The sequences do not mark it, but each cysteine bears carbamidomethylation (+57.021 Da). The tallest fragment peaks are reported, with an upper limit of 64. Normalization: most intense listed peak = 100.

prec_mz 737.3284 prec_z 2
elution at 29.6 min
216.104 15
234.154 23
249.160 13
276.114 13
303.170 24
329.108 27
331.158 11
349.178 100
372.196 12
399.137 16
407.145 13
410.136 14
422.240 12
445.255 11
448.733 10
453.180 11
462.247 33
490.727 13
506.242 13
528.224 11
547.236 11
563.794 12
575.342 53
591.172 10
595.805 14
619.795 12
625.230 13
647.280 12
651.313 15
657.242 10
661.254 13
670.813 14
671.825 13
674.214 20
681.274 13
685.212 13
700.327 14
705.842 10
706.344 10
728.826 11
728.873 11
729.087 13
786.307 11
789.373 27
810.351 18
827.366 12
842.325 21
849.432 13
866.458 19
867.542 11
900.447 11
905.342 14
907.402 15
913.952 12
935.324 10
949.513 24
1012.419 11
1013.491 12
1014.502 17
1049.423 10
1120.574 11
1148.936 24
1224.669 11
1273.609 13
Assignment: DSSGNM(ox)QYLLDSK, probability 0.90
Mods: oxidation on M6 | Chemical formula: C60H96N16O25S | Calculated mass: 1472.6453 Da | Cleavages seen: 5 of 12 | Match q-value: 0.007 | Measured neutral mass: 1472.642 Da
Ions assigned: 329.108 = b4-18, 331.158 = y3-18, 349.178 = y3, 462.247 = y4, 575.342 = y5, 591.172 = b6-17, 670.813 = y12-18(2+), 728.826 = p-17(2+), 849.432 = y7-17, 866.458 = y7, 1012.419 = b9, 1013.491 = y8

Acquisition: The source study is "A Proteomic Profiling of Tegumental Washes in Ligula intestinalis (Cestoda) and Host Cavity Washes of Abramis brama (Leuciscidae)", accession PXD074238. Sample conditions: extract: PBS wash with protease inhibitors. Digested with trypsin. Tandem mass spectra were obtained on timsTOF Pro.